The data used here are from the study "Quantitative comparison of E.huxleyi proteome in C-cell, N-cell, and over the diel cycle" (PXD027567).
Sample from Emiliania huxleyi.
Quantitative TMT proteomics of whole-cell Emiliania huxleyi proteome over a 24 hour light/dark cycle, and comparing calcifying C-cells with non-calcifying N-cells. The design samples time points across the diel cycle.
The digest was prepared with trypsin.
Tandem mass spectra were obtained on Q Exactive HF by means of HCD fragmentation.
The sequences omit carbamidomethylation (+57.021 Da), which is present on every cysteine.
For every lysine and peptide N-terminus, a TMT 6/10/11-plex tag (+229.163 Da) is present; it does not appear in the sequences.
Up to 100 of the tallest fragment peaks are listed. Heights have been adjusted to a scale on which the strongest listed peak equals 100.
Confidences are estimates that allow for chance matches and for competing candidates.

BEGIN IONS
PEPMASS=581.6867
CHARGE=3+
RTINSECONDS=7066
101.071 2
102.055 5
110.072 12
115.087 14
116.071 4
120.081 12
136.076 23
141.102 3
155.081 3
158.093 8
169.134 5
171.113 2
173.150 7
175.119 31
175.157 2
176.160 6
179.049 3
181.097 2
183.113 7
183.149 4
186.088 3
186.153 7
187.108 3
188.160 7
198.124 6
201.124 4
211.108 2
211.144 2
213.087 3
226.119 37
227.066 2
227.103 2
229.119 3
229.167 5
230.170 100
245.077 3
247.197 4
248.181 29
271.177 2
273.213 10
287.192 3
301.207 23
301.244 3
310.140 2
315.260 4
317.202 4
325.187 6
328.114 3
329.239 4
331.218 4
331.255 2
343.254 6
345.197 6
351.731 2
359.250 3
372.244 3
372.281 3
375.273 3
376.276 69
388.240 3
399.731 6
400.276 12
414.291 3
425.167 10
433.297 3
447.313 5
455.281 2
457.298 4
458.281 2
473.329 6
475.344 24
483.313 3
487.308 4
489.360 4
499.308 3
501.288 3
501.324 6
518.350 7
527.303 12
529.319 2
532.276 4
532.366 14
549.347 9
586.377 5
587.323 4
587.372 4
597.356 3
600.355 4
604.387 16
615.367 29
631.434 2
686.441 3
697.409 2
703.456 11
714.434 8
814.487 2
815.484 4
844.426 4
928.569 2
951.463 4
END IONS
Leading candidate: AVTNVTPQVEVK (very strong)
Mods: only the fixed ones
Molecular formula: C72[13C]8H137N17[15N]2O23
Backbone bonds with an ion: 10 of 11
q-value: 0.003
From protein: Small ribosomal subunit protein uS7c (rps7, Q4G343)
Position in protein: 65-76
Explained peaks: 230.170 [cleaved tag], 376.276 [y1], 615.367 [b4], 475.344 [y2], 301.207 [b1], 604.387 [y3], 400.276 [b2], 703.456 [y4], 273.213 [a1], 714.434 [b5], 501.324 [b3], 473.329 [a3], 325.187 [internal PQV], 102.055 [imm(E)], 586.377 [y3-H2O], 815.484 [b6], 587.372 [a4], 372.281 [a2], 686.441 [a5], 359.250 [y1-NH3], 597.356 [b4-H2O], 483.313 [b3-H2O], 814.487 [y5-NH3], 101.071 [imm(Q)], 697.409 [b5-NH3], 928.569 [y6]
Further peaks fit a co-eluting peptide: APEPPDDYVGVK [z=3] - 527.303 [b3], 532.366 [y3], 631.434 [y4], 951.463 [b7]